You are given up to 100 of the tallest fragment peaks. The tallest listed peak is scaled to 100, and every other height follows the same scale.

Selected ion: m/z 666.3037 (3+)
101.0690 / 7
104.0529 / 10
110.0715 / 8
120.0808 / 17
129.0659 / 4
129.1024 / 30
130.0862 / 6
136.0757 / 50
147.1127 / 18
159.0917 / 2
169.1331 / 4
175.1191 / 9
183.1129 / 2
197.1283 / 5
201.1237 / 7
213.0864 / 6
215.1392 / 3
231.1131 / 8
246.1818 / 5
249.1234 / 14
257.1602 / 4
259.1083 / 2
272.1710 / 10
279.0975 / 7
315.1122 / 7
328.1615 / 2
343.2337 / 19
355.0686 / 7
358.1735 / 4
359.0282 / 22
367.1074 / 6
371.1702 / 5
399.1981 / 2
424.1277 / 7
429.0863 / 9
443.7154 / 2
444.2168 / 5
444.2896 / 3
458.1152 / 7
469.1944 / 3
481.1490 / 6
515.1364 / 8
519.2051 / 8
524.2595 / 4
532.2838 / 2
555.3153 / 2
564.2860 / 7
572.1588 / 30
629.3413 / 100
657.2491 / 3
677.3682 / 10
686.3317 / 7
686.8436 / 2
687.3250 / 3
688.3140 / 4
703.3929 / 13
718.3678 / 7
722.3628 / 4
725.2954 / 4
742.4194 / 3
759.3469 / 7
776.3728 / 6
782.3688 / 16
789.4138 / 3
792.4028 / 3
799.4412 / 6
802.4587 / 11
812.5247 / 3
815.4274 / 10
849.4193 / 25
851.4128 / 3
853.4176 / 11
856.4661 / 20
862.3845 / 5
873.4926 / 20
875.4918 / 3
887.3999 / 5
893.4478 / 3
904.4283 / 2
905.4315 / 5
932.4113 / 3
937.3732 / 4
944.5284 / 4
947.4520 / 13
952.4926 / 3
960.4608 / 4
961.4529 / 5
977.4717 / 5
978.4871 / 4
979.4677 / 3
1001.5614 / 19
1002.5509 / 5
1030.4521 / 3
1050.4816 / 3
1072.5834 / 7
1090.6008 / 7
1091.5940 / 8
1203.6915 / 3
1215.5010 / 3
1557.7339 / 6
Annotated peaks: imm(H) (110.0715), imm(F) (120.0808), y1-H2O+ (129.1024), y1-NH3+ (130.0862), imm(Y) (136.0757), y1+ (147.1127), y2+ (246.1818), a2+ (249.1234), b2-H2O+ (259.1083), y3+ (343.2337), int(PYP) (358.1735), y5+ (555.3153), y12++ (686.3317), y6+ (718.3678), y7+ (815.4274), y8+ (952.4926), y14+ (1557.7339)
Proposed peptide: EFYDATGNFHPYPDPVK
Confidence: 90%
Chemical formula: C94H125N21O28; Theoretical neutral mass: 1995.9003 Da; Share of listed intensity explained: 24%; Bonds covered: 9 of 16; Protein: GH08353p (Dmel\CG14183, Q9VW72); Species: Drosophila melanogaster; Precursor neutral mass: 1995.889 Da; Stretches of unproven order: E1-Y3, D4-A5, T6-F9, P13-D14
Probable second peptide in the scan: GAMAGAAVC(+57.02)VGVLR (2+), giving b2+ (129.0659), y1+ (175.1191), y4+ (444.2896), y6+ (703.3929), y7+ (802.4587), y8+ (873.4926), y9+ (944.5284), y10+ (1001.5614)

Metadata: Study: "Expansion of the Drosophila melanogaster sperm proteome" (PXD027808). The sample is from Drosophila melanogaster. Recorded for this sample: strain: w1118; material: sperm from seminal vesicles; time: 7 days old; medium: cornmeal medium. Cleaved with trypsin. The peptides were measured on Q Exactive.